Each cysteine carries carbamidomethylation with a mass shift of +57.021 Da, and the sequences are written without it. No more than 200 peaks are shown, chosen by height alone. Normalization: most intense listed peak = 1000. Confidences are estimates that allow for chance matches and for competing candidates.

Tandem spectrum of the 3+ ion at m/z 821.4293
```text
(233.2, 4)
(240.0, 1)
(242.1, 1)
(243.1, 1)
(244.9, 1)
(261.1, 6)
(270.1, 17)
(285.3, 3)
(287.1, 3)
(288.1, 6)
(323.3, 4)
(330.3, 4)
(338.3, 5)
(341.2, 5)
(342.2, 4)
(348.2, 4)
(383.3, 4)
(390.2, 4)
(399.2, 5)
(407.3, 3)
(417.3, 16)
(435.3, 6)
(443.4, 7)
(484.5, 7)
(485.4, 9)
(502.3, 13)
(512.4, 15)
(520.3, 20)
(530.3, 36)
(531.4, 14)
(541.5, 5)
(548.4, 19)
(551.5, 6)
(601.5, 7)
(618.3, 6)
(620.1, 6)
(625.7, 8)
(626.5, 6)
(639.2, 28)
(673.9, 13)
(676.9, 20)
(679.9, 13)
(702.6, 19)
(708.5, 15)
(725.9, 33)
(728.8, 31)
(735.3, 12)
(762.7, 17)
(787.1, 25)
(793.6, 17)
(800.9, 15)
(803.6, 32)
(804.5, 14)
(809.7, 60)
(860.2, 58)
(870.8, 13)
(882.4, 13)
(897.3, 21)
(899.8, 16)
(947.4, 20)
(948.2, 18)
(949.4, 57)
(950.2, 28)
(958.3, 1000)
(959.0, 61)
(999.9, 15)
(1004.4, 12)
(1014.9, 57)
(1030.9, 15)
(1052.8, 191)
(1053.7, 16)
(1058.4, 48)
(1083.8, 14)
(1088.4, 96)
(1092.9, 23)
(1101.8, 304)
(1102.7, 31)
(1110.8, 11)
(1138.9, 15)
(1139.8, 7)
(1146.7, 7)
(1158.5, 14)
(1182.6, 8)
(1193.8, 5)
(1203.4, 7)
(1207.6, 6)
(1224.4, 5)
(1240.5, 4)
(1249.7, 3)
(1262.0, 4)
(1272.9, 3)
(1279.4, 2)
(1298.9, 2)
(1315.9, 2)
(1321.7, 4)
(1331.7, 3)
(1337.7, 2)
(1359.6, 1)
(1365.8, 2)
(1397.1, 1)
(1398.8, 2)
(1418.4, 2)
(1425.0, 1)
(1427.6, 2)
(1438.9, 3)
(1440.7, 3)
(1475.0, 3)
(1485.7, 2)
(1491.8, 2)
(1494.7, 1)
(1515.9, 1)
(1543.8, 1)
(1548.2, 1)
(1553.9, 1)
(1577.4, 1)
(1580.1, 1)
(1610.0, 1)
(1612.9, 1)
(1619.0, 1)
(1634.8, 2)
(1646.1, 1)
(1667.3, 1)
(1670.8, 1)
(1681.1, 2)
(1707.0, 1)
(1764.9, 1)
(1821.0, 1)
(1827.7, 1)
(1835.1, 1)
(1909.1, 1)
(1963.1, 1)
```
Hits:
  FLSSLPVGGIGLDFVHDNGYNLK (45%)
  FLSSLPVGGLGLDFVHDNGYNLK (45%)
I/L variants: identical fragment masses.
Peak annotations (top candidate):
958.3: y18(2+)
1101.8: y21(2+)
860.2: y16(2+)
1014.9: y19(2+)
1058.4: y20(2+)
728.8: y21-H2O(3+)
639.2: y18(3+)

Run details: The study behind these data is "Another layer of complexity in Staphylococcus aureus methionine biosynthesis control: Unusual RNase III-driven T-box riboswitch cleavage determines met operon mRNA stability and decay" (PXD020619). The sample under study is from Staphylococcus aureus subsp. aureus str. Newman. Protein cleavage by trypsin. Fragment tolerance: 0.5 m/z.